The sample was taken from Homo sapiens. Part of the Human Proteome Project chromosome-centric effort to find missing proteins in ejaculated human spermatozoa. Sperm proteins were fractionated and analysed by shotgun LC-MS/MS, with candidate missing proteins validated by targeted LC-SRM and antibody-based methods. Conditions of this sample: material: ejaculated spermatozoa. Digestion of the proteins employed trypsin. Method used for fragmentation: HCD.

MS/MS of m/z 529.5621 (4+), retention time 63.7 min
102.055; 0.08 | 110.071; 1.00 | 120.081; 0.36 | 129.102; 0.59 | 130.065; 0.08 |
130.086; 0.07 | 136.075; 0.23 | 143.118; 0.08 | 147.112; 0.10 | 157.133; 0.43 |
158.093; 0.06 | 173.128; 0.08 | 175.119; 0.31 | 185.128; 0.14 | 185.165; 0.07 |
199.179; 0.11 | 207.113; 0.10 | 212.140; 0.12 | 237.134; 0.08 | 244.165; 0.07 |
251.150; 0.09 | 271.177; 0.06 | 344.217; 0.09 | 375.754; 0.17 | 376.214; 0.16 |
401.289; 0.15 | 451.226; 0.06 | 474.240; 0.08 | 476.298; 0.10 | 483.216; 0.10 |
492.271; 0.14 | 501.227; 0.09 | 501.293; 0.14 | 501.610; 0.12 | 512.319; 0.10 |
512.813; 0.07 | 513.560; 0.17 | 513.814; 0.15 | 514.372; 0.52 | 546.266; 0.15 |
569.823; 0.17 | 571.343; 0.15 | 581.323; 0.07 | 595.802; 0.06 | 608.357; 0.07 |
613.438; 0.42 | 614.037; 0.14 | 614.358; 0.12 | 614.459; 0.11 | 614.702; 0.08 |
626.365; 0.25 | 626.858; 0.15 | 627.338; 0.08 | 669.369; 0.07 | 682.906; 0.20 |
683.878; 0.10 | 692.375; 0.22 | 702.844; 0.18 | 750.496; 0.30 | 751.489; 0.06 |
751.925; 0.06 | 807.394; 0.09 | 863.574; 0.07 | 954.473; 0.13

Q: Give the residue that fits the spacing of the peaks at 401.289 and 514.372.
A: The observed gap, 113.083, agrees with the residue mass of leucine or isoleucine (L/I), 113.084.

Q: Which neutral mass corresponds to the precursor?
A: 2114.219 Da. Working: subtract the proton mass 1.00728 from the m/z, then multiply by 4.

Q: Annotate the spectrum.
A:
- imm. H, 110.07
- y4, 514.37
- y5, 613.44
- y1, 175.12
- y6, 750.50
- y10++, 626.37
- y11++, 682.91
- y6++, 375.75
- y9++, 569.82
- p-CH4SO++++, 513.56
- b6++, 376.21
- y3, 401.29
- y14+++, 571.34
- p-CH4SO++++ isotope, 513.81
- b4, 501.29
- y15+++, 614.04
- b2-CH4SO, 212.14
- b12+++, 501.61
- b5, 614.36
- int(KPLH), 476.30
- y8++, 512.32
- b4++, 251.15
- int(HV), 237.13
- y7, 863.57
- y2-NH3, 271.18
- y1-NH3, 158.09

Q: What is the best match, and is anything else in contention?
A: M(+15.99)KKPLHLLDC(+57.02)IHVLLIR (very high)

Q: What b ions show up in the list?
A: b4, b5, b6 and b12.

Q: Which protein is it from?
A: Nuclear pore complex protein Nup155 (NUP155, O75694), residues 1317 to 1333.

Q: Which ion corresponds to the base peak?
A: Identity of m/z 110.071: imm. H - the immonium ion of histidine.